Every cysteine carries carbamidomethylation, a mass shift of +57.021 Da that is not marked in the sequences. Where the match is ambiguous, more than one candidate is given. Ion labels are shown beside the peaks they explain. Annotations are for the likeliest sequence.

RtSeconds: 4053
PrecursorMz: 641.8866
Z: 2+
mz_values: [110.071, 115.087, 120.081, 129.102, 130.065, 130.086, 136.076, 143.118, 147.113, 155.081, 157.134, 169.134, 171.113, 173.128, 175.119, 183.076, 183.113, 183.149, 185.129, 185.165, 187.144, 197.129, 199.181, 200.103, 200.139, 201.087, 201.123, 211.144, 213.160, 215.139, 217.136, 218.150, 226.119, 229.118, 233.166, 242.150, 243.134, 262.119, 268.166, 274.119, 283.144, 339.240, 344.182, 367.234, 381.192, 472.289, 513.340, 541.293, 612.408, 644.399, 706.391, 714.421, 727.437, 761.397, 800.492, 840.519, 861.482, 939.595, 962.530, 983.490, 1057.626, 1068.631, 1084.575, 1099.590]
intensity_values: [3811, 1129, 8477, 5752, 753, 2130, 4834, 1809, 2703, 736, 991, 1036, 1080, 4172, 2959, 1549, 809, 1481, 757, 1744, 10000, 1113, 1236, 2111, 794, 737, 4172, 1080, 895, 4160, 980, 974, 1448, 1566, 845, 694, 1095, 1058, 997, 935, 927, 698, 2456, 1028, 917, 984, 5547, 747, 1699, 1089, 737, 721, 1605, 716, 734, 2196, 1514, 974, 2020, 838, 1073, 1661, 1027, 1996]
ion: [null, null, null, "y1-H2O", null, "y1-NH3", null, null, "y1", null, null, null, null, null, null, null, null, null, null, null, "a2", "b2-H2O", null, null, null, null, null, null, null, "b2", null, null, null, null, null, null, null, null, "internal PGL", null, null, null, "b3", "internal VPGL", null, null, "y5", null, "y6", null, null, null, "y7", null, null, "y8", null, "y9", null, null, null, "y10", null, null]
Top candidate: TIEVIDVPGLVK
Confidence: very strong
Lower-ranked matches: -
Modifications: none
Calculated mass: 1281.7544 Da
Precursor error: +3.3 ppm
Termini: one end was not made by the enzyme
Order taken from the database: T1-I2, P8-V11

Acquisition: Enzyme used for proteolysis: trypsin. Instrument = Orbitrap Exploris 480; fragmentation = HCD.